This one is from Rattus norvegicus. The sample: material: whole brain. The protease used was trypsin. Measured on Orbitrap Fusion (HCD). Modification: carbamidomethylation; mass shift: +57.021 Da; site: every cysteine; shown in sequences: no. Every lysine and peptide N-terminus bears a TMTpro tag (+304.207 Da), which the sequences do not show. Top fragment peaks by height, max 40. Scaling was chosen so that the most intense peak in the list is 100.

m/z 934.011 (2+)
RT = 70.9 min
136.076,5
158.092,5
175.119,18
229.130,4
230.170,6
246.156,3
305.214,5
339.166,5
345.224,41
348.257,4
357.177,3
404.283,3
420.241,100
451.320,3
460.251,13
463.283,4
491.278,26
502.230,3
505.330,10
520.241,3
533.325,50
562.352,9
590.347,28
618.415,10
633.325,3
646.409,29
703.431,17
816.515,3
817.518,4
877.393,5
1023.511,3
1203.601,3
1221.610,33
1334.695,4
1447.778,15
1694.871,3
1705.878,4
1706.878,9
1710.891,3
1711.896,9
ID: DLIPTGTYIEDVAR
Estimated confidence: 0.99
Competing matches: n/a
Mods: only the fixed ones
Elemental formula: C77[13C]7H136N18[15N]2O27
Intensity explained: 71%
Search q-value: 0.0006
Source protein: Interleukin-1 receptor accessory protein-like 1 (Il1rapl1, P59824)
Residues: 452-465
Taxon: Rattus norvegicus
Neutral mass: 1866.007 Da
Order not shown by the fragments: P4-T5, G6-E10
Assigned peaks: 136.076 imm. Y, 158.092 y_1-NH3, 175.119 y_1, 229.130 y_2-NH3, 246.156 y_2, 305.214 cleaved tag, 345.224 y_3, 357.177 int. PTGT, 420.241 b_1, 460.251 y_4, 505.330 a_2, 520.241 int. PTGTY, 533.325 b_2, 618.415 a_3, 633.325 int. PTGTYI, 646.409 b_3, 1023.511 y_9, 1203.601 y_11-H2O, 1221.610 y_11, 1334.695 y_12, 1447.778 y_13